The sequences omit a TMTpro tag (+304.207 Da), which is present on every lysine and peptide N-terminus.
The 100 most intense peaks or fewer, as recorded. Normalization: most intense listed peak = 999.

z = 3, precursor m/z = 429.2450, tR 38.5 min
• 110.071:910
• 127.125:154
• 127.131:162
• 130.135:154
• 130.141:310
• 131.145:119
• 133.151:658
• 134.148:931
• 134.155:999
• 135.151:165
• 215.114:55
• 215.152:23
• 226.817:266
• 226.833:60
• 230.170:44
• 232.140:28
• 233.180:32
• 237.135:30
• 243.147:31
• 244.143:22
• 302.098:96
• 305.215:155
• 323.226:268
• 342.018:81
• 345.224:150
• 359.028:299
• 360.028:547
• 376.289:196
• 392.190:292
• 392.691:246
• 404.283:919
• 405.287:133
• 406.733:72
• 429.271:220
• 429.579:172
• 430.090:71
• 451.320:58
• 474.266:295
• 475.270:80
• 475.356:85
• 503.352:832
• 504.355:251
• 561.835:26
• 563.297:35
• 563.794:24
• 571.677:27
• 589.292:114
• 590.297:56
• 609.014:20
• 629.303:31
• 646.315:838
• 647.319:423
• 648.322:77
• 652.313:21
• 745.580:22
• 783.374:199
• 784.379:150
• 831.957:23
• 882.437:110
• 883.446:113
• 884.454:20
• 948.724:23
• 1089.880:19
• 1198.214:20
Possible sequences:
1) VVHGDELGR [very high]
Calculated monoisotopic mass: 1284.7111 Da | Cleavages seen: 7 of 8
Matched peaks: 110.07 Imm-H | 127.13 reporter | 127.13 reporter | 130.14 reporter | 130.14 reporter | 131.15 reporter | 133.15 reporter | 134.15 reporter | 134.16 reporter | 135.15 reporter | 215.11 y2-NH3 | 232.14 y2 | 237.14 internal VH | 302.10 internal GDE | 305.22 cleaved tag | 345.22 y3 | 376.29 a1 | 392.19 y7²⁺ | 392.69 y7²⁺+i | 404.28 b1 | 405.29 b1+i | 406.73 b5²⁺ | 474.27 y4 | 475.27 y4+i | 475.36 a2 | 503.35 b2 | 504.36 b2+i | 589.29 y5 | 590.30 y5+i | 646.32 y6 | 647.32 y6+i | 648.32 y6+2i | 783.37 y7 | 784.38 y7+i | 882.44 y8 | 883.45 y8+i | 884.45 y8+2i

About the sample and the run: The peptides result from digestion with trypsin. Analysis was carried out on Orbitrap Fusion Lumos.